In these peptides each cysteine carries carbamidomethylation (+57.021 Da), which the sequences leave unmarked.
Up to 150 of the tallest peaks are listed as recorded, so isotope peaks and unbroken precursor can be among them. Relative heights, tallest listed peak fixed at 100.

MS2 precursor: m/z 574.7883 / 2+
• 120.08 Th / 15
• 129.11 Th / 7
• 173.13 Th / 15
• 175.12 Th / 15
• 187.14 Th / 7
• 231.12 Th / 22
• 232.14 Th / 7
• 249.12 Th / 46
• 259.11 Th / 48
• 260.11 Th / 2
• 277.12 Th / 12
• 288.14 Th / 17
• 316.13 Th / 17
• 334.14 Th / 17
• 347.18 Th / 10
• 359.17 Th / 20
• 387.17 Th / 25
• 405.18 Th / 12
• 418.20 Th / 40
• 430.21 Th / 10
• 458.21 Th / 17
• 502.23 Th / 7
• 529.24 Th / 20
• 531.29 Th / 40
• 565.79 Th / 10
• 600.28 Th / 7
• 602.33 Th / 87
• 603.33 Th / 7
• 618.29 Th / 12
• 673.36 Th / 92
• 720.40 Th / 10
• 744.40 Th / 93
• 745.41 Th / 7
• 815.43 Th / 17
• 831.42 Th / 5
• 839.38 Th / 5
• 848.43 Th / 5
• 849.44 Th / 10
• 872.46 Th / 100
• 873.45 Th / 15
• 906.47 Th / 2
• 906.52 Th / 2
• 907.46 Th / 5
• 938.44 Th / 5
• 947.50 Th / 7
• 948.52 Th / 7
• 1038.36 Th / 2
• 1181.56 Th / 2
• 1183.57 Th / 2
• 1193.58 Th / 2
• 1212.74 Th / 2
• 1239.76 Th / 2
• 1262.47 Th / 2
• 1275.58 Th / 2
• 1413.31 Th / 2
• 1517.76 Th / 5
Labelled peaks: y1 (175.12) | y2 (232.14) | y4 (418.20) | y5 (531.29) | y6 (602.33) | y7 (673.36) | y8 (744.40) | y9 (815.43) | y10 (872.46) | b2 (277.12) | b3 (334.14) | b4 (405.18) | b7 (618.29) | b2-H2O (259.11) | b3-H2O (316.13) | b4-H2O (387.17) | b5-H2O (458.21) | b6-H2O (529.24) | b7-H2O (600.28) | a2 (249.12) | imm. F (120.08) | b2-H2O iso1 (260.11) | y6 iso1 (603.33) | y8 iso1 (745.41) | y10 iso1 (873.45)
Candidate sequences:
* EFGAAAAIGEGR	0.99
Mods: none | Chemical formula: C49H77N15O17 | Theoretical neutral mass: 1147.5622 Da | Bonds covered: 9 of 11 | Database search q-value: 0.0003 | Source protein: Subtilisin-like protease SBT2.4 (LOC101500377, A0A1S2YQ86) | Location: 525-536 | Species: Cicer arietinum | Observed mass: 1147.562 Da | Residues the ladder does not order: E1-F2, G9-E10

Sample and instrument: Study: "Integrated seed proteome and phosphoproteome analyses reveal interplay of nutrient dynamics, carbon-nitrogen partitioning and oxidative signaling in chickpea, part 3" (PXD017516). Source species: Cicer arietinum. Phosphoproteome study of chickpea seeds across three sequential developmental phases (nutrient synthesis, accumulation and utilization), spanning the photoheterotrophic developing seed to mature and germinating seeds. TiO2-enriched phosphopeptides from each phase were analysed in triplicate. The sample was digested using trypsin. Acquisition was done on TripleTOF 6600.